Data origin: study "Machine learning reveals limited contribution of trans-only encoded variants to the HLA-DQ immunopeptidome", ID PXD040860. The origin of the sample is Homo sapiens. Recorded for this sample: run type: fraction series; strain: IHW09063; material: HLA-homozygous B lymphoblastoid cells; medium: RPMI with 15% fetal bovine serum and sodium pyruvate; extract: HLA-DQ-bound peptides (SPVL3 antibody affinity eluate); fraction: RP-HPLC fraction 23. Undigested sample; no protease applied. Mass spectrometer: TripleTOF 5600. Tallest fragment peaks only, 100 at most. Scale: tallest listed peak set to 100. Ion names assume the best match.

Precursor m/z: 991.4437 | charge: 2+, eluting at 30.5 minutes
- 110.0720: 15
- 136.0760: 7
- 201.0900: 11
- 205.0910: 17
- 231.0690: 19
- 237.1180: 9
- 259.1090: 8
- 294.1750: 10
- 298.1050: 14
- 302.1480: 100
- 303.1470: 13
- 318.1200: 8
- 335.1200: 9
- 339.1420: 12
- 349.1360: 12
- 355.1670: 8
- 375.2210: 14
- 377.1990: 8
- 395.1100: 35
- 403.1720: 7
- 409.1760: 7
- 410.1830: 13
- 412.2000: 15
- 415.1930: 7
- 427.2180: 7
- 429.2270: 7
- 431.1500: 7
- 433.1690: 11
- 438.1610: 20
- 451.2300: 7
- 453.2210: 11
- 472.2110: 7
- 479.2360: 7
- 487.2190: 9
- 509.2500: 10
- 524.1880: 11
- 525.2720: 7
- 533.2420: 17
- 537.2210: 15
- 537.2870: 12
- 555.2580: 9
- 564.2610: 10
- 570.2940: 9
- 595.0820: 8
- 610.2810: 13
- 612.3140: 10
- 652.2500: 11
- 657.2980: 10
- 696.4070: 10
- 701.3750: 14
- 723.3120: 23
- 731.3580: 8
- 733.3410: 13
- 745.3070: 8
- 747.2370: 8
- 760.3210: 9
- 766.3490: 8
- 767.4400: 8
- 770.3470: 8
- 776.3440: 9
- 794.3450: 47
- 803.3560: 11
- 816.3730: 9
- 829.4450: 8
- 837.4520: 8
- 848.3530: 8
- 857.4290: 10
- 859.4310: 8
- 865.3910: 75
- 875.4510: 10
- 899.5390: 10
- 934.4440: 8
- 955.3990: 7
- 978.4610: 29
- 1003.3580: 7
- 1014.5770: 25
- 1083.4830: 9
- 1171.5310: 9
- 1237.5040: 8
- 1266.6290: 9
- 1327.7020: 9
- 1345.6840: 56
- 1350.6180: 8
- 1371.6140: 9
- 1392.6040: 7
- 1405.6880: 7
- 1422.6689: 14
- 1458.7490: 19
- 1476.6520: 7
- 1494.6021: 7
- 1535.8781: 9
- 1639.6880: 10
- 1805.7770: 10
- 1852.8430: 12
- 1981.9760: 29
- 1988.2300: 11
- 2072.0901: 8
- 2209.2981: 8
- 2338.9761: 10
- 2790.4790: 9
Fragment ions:
| m/z | ion |
|---|---|
| 110.0720 | immonium H |
| 205.0910 | y1 |
| 302.1480 | y2 |
| 303.1470 | y2 M+1 |
| 349.1360 | b4-H2O |
| 410.1830 | a5 |
| 412.2000 | y3-H2O |
| 438.1610 | b5 |
| 509.2500 | a6 |
| 537.2210 | b6 |
| 652.2500 | b7 |
| 723.3120 | b8 |
| 766.3490 | a9 |
| 776.3440 | b9-H2O |
| 794.3450 | b9 |
| 865.3910 | b10 |
| 978.4610 | b11 |
| 1171.5310 | y10-NH3 |
| 1350.6180 | b14 |
First choice: DGGHAVDAAAIQDEAMQPW
Probability correct: 99%
Lower-ranked matches: none found
PTMs: none
Chemical formula: C84H124N24O30S
Bonds covered: 10 of 18
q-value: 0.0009
Source protein: Galactosylceramide sulfotransferase (GAL3ST1, Q99999)
Measured neutral mass: 1980.873 Da
Order taken from the database: D1-A5, Q12-E14, A15-Q17